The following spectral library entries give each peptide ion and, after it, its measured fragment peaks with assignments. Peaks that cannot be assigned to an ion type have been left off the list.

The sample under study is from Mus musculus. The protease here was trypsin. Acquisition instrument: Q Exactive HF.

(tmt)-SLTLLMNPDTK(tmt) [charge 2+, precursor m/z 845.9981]
215.139 3 int(LT)
230.171 100 whole tag
289.208 9 a1
317.203 30 b1
376.277 21 y1
402.292 12 a2
430.287 22 b2
477.325 56 y2
503.339 7 a3
513.325 10 b3-H2O
531.335 51 b3
592.352 2 y3
616.425 9 a4
626.409 12 b4-H2O
644.419 43 b4
671.394 5 y4-H2O
689.404 32 y4
729.508 6 a5
757.503 35 b5
786.424 3 y5-NH3
803.449 10 y5
888.548 12 b6
934.489 7 y6
1002.591 8 b7
1047.572 5 y7
How sure: almost certain

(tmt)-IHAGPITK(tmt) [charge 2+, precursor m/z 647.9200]
110.072 25 H immonium
155.082 2 int(GP)
181.109 6 int(HA-CO)
209.104 13 int(HA)
226.119 2 int(AGP)
230.171 100 whole tag
266.125 2 int(HAG)
315.260 32 a1
343.255 33 b1
376.276 22 y1
452.319 10 a2
476.794 3 y7++
477.325 22 y2
480.314 27 b2
523.356 4 a3
551.352 14 b3
590.409 3 y3
608.373 9 b4
687.462 19 y4
744.484 37 y5
790.516 3 a6
815.521 24 y6
818.512 3 b6
952.580 14 y7
How sure: almost certain

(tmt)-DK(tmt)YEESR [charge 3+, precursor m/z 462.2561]
102.056 18 E immonium
112.087 21 R-NH3 immonium
136.076 36 Y immonium
158.093 37 y1-NH3
175.119 71 y1
230.171 100 whole tag
245.125 13 y2-NH3
262.151 86 y2
345.198 27 b1
351.731 13 b2++
391.194 18 y3
433.264 16 b3++
497.785 26 b4++
520.237 8 y4
520.784 18 y6++
562.310 16 b5++
683.298 8 y5
How sure: almost certain

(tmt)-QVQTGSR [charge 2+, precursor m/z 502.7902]
101.072 15 Q immonium
112.088 29 R-NH3 immonium
158.093 53 y1-NH3
175.119 98 y1
230.171 100 whole tag
245.125 17 y2-NH3
302.146 14 y3-NH3
319.173 10 y3
330.234 27 a1
358.229 87 b1
403.194 12 y4-NH3
420.220 12 y4
429.304 14 a2
457.298 60 b2
493.783 9 precursor-H2O++
494.278 6 precursor-NH3++
531.253 10 y5-NH3
548.280 14 y5
557.362 10 a3
585.357 42 b3
647.349 26 y6
686.407 13 b4
743.426 16 b5
How sure: almost certain